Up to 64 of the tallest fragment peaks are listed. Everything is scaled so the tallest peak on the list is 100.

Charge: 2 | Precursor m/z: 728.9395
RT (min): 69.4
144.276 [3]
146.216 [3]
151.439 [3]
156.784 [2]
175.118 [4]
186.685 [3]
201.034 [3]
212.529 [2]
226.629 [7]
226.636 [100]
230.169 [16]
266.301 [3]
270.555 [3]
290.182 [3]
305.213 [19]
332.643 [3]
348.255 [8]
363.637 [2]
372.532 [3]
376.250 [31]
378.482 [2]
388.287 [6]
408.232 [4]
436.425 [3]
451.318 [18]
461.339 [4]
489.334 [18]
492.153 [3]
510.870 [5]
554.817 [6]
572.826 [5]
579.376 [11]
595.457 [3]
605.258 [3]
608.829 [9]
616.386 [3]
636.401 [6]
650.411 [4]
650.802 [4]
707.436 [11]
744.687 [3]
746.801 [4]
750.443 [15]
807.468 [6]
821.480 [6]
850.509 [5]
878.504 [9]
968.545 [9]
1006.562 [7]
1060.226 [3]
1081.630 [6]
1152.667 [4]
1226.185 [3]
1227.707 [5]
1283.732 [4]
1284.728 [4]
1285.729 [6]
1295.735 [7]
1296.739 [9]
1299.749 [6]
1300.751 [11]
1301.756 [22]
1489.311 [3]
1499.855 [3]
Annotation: 451.318 y1 +K(tmtpro) | 579.376 y2 +Q | 650.411 y3 +A | 707.436 y4 +G | 821.480 y5 +N | 968.545 y6 +F | 1081.630 y7 +L | 376.250 b1 +(tmtpro)-A | 489.334 b2 +L | 636.401 b3 +F | 750.443 b4 +N | 807.468 b5 +G | 878.504 b6 +A | 1006.562 b7 +Q | 348.255 a1 | 461.339 a2 | 850.509 a6 | 305.213 cleaved tag
Rank 1: (tmtpro)-ALFNGAQK(tmtpro)
Match confidence: very strong, 99%
Modified residues: a TMTpro tag on the N-terminus and a TMTpro tag on K8
Calculated mass: 1455.8695 Da
Error: -3.5 ppm
Matched intensity: 38%
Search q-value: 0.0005
Neutral mass: 1455.864 Da

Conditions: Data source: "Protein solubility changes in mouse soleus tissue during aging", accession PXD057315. The sample was prepared from Mus musculus. Recorded for this sample: run type: fraction series; material: soleus muscle; fraction: 30. Enzyme used for proteolysis: trypsin. Note that the data were acquired on Orbitrap Exploris 480 with HCD fragmentation.